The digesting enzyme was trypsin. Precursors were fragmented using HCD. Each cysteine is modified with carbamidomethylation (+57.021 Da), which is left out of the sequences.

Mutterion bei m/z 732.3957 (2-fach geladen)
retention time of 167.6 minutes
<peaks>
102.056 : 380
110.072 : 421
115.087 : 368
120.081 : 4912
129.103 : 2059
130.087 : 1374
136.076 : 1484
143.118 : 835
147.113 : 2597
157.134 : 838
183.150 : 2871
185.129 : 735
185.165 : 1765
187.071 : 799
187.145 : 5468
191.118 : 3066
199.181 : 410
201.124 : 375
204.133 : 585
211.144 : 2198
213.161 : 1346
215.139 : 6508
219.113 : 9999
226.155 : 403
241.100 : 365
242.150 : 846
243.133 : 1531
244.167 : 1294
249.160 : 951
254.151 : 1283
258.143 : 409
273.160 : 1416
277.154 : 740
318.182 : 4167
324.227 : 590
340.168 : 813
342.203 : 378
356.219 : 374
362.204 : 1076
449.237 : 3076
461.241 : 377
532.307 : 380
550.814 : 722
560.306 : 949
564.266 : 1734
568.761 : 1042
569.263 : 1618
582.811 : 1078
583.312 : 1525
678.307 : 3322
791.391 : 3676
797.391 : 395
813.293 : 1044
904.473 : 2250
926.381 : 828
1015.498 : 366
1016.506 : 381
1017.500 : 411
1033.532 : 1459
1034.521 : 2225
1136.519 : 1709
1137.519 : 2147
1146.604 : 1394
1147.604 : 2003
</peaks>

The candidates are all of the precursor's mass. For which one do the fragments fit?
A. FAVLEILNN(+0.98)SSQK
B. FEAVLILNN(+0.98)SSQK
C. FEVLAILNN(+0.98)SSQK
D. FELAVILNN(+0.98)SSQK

A, FAVLEILNN(+0.98)SSQK. Match counts for b and y ions: 11 for A, 8 for B, 8 for C and 9 for D.

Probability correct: 95%
Fragment assignments: 102.056 -> imm. E, 120.081 -> imm. F, 129.103 -> y1-H2O, 130.087 -> y1-NH3, 147.113 -> y1, 185.165 -> internal-VL-CO, 191.118 -> a2, 213.161 -> internal-VL, 215.139 -> internal-LE-CO, 219.113 -> b2, 243.133 -> internal-LE, 258.143 -> y2-NH3, 318.182 -> b3, 342.203 -> internal-VLE, 356.219 -> internal-LEI, 362.204 -> y3, 449.237 -> y4, 560.306 -> b5, 564.266 -> y5, 678.307 -> y6, 791.391 -> y7, 904.473 -> y8, 1146.604 -> y10